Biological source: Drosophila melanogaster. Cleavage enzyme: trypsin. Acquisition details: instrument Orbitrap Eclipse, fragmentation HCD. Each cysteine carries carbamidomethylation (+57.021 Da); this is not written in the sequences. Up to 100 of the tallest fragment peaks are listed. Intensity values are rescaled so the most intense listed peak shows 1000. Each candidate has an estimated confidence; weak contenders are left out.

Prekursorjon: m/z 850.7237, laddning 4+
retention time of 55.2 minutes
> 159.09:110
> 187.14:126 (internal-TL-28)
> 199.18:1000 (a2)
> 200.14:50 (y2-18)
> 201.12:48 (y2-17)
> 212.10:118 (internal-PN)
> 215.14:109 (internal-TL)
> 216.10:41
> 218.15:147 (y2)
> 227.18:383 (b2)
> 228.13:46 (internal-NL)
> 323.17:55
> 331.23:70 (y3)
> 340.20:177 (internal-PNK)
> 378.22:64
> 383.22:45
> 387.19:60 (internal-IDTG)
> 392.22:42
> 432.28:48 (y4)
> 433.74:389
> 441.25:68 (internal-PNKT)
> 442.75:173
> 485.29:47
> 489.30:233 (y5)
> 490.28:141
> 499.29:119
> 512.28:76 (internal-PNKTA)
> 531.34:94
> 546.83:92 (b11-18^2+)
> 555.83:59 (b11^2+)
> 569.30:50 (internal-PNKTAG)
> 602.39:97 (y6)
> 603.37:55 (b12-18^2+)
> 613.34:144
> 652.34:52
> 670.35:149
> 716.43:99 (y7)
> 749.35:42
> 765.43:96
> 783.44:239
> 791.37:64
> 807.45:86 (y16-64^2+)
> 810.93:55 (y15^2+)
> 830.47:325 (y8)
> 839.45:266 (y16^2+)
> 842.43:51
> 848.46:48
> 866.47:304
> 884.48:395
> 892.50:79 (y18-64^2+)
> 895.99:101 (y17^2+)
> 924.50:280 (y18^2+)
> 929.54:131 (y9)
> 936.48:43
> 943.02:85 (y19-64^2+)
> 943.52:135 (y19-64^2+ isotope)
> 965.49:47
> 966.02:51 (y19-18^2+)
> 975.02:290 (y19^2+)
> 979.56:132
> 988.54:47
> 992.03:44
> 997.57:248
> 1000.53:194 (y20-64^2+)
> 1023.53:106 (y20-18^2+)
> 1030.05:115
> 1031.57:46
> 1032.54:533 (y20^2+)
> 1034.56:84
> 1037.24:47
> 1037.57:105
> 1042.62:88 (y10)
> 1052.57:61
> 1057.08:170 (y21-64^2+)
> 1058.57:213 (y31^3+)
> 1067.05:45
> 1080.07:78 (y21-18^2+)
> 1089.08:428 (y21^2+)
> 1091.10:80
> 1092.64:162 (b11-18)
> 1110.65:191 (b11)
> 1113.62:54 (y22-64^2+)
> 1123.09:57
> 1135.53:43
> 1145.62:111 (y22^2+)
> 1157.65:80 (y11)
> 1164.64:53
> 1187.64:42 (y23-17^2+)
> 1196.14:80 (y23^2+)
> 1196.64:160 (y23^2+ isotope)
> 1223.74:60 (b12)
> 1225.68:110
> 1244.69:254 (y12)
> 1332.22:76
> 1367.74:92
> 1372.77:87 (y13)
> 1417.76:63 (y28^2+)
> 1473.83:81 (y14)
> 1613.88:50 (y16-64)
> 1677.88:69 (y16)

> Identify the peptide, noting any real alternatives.
LIPNKTAGTLTIIDTGIGM(+15.99)TKSDLVNNLGTIAK (99%)

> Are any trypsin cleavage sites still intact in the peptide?
Missed cleavages: 2; C-terminal to K5 and K21.

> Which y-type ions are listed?
y2, y3, y4, y5, y6, y7, y8, y9, y10, y11, y12, y13, y14, y15, y16, y17, y18, y19, y20, y21, y22, y23, y28 and y31.